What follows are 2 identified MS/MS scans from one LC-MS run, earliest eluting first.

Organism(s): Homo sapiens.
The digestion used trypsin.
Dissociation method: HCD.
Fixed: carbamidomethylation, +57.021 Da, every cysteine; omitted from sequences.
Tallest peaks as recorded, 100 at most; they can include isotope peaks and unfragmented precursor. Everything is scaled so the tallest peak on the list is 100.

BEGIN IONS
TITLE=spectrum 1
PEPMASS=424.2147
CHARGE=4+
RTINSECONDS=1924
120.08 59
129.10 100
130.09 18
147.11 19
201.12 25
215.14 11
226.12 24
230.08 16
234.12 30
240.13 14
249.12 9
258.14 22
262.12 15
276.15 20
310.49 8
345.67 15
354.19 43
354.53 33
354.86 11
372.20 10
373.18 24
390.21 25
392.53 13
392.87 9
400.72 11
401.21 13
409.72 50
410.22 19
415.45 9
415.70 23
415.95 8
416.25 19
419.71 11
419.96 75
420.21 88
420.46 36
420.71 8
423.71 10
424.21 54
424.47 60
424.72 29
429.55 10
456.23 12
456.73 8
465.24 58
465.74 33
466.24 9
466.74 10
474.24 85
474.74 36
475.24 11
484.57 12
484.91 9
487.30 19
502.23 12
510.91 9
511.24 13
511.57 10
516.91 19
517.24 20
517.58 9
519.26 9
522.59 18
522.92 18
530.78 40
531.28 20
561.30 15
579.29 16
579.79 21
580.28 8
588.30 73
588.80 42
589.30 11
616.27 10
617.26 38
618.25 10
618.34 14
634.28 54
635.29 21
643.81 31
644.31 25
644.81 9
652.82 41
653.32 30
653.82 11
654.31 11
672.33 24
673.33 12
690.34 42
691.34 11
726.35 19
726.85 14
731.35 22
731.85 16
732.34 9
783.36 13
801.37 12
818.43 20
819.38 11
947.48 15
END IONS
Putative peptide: KNFEDLEKEREEK
Posterior probability: 0.99
Alternative assignments: none in contention
Modified residues: none; Molecular formula: C72H116N20O27; Neutral mass: 1692.830 Da
Annotation:
147.11	y_1
276.15	y_2
561.30	y_4
690.34	y_5
345.67	y_5(2+)
818.43	y_6
409.72	y_6(2+)
947.48	y_7
474.24	y_7(2+)
530.78	y_8(2+)
354.19	y_8(3+)
588.30	y_9(2+)
392.53	y_9(3+)
652.82	y_10(2+)
726.35	y_11(2+)
484.57	y_11(3+)
522.59	y_12(3+)
390.21	b_3
519.26	b_4
634.28	b_5
129.10	y_1-H2O
130.09	y_1-NH3
258.14	y_2-H2O
672.33	y_5-H2O
400.72	y_6-H2O(2+)
401.21	y_6-NH3(2+)
465.24	y_7-H2O(2+)
579.29	y_9-H2O(2+)
579.79	y_9-NH3(2+)
643.81	y_10-H2O(2+)
226.12	b_2-NH3
372.20	b_3-H2O
373.18	b_3-NH3
502.23	b_4-NH3
616.27	b_5-H2O
617.26	b_5-NH3
419.71	parent-H2O(4+)
419.96	parent-NH3(4+)
424.21	parent(4+)
234.12	int(NF-CO)
262.12	int(NF)
120.08	imm. F
354.53	y_8(3+) 13C
354.86	y_8(3+) 13C2
392.87	y_9(3+) 13C
410.22	y_6(2+) 13C
420.21	parent-NH3(4+) 13C
420.46	parent-NH3(4+) 13C2
420.71	parent-NH3(4+) 13C3
424.47	parent(4+) 13C
424.72	parent(4+) 13C2
465.74	y_7-H2O(2+) 13C
466.24	y_7-H2O(2+) 13C2
474.74	y_7(2+) 13C
475.24	y_7(2+) 13C2
484.91	y_11(3+) 13C
522.92	y_12(3+) 13C
588.80	y_9(2+) 13C
589.30	y_9(2+) 13C2
635.29	b_5 13C
644.31	y_10-H2O(2+) 13C
644.81	y_10-H2O(2+) 13C2
653.32	y_10(2+) 13C
653.82	y_10(2+) 13C2
691.34	y_5 13C
726.85	y_11(2+) 13C

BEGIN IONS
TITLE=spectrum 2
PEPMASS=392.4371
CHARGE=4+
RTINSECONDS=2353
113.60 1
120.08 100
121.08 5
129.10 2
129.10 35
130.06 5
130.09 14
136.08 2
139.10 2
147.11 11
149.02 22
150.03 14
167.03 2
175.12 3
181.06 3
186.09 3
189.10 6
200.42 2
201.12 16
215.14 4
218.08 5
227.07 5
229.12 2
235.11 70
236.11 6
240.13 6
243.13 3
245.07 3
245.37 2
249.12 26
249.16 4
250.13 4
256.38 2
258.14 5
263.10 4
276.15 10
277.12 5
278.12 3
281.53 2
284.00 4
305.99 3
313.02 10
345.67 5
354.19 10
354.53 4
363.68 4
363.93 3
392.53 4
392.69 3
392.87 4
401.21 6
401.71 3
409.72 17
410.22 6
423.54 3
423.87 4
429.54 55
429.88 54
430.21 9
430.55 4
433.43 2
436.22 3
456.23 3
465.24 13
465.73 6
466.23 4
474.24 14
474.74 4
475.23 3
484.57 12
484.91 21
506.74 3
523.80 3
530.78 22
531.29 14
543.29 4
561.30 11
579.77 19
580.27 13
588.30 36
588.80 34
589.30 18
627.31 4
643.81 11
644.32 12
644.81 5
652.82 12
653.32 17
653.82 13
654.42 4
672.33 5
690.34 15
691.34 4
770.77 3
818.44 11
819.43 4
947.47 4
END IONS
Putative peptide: N(deam)FEDLEKEREEK
Posterior probability: 0.99
Alternative assignments: none in contention
Modified residues: deamidation on N1; Molecular formula: C66H103N17O27; Neutral mass: 1565.719 Da
Annotation:
147.11	y_1
276.15	y_2
561.30	y_4
690.34	y_5
345.67	y_5(2+)
818.44	y_6
409.72	y_6(2+)
947.47	y_7
474.24	y_7(2+)
530.78	y_8(2+)
354.19	y_8(3+)
588.30	y_9(2+)
652.82	y_10(2+)
484.57	y_11(3+)
363.68	y_11(4+)
263.10	b_2
129.10	y_1-H2O
130.09	y_1-NH3
258.14	y_2-H2O
543.29	y_4-H2O
672.33	y_5-H2O
401.21	y_6-NH3(2+)
465.24	y_7-H2O(2+)
643.81	y_10-H2O(2+)
235.11	a_2
201.12	int(DL-CO)
215.14	int(LE-CO)
229.12	int(DL)
243.13	int(LE)
249.12	int(FE-CO)
277.12	int(FE)
120.08	imm. F
121.08	imm. F 13C
236.11	a_2 13C
250.13	int(FE-CO) 13C
354.53	y_8(3+) 13C
363.93	y_11(4+) 13C
401.71	y_6-NH3(2+) 13C
410.22	y_6(2+) 13C
465.73	y_7-H2O(2+) 13C
466.23	y_7-H2O(2+) 13C2
474.74	y_7(2+) 13C
531.29	y_8(2+) 13C
588.80	y_9(2+) 13C
589.30	y_9(2+) 13C2
644.32	y_10-H2O(2+) 13C
653.32	y_10(2+) 13C
653.82	y_10(2+) 13C2
691.34	y_5 13C